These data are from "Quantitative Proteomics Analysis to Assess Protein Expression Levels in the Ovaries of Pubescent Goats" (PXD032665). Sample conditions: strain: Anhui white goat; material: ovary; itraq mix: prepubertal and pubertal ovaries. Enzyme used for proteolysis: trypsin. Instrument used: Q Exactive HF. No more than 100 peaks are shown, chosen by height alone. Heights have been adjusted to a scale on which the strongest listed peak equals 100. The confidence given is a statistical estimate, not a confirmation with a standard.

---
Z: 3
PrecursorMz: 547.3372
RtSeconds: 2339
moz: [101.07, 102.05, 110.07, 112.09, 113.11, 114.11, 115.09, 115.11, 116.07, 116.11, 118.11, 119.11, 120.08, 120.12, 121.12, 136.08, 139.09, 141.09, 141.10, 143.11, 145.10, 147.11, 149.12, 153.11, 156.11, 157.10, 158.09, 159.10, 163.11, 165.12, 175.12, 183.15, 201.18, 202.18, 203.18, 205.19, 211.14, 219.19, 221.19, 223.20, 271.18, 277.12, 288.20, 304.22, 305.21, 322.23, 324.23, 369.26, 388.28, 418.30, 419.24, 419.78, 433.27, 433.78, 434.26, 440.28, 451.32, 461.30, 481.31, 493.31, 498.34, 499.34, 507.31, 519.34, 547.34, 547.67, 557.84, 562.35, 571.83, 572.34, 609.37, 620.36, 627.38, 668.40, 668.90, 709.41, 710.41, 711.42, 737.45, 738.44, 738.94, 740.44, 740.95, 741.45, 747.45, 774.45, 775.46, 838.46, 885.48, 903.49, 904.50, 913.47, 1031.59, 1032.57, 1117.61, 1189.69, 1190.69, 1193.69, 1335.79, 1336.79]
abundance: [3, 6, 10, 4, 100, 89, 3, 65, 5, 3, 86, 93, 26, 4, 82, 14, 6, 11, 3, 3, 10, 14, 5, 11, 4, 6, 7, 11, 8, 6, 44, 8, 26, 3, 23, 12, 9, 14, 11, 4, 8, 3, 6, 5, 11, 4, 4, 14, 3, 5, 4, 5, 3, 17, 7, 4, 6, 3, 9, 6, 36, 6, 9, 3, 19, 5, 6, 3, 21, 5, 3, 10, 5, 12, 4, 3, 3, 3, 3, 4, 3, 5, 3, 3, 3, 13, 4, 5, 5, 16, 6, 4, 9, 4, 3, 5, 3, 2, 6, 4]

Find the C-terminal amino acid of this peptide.
Arginine, symbol R.

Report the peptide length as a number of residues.
8 amino acid residues.

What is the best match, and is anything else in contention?
  (itraq8)-K(itraq8)EFEPLLR - 99%

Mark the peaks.
175.12 [y1] | 288.20 [y2] | 498.34 [y4] | 627.38 [y5] | 774.45 [y6] | 903.49 [y7] | 369.26 [b1++] | 433.78 [b2++] | 507.31 [b3++] | 571.83 [b4++] | 620.36 [b5++] | 158.09 [y1-NH3] | 271.18 [y2-NH3] | 481.31 [y4-NH3] | 609.37 [y5-H2O] | 885.48 [y7-H2O] | 1335.79 [b6-NH3] | 668.40 [b6-NH3++] | 547.34 [precursor+++] | 324.23 [int(PLL)] | 102.05 [E immonium] | 112.09 [R-NH3 immonium] | 113.11 [reporter] | 114.11 [reporter] | 115.11 [reporter] | 116.11 [reporter] | 118.11 [reporter] | 119.11 [reporter] | 120.12 [reporter] | 121.12 [reporter] | 499.34 [y4 M+1] | 547.67 [precursor+++ M+1] | 572.34 [b4++ M+1] | 668.90 [b6-NH3++ M+1] | 775.46 [y6 M+1] | 904.50 [y7 M+1] | 1336.79 [b6-NH3 M+1]